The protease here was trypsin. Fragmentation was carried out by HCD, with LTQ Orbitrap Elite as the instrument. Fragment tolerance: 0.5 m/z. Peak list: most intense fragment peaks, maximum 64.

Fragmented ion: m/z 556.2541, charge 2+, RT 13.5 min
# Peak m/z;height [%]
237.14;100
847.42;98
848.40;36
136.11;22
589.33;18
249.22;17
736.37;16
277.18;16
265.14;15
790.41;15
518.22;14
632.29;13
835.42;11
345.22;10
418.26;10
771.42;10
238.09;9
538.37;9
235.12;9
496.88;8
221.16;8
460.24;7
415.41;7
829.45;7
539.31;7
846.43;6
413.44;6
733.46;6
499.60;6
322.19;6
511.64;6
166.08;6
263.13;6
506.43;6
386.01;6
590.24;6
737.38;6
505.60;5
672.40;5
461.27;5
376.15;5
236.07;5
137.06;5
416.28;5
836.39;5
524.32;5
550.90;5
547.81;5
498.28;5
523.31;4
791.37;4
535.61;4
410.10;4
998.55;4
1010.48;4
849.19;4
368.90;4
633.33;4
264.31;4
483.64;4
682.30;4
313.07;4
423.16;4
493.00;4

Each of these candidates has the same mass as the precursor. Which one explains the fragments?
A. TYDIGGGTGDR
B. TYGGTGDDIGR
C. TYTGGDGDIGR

B: TYGGTGDDIGR.

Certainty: 0.99
Fragment assignments: imm. Y 136.11, a2 237.14, b2 265.14, b3 322.19, y3 345.22, y4 460.24, y10-H2O++ 496.88, y6 632.29, y6 isotope 633.33, y7 733.46, y8 790.41, y8 isotope 791.37, y9-H2O 829.45, y9 847.42, y9 isotope 848.40, y10 1010.48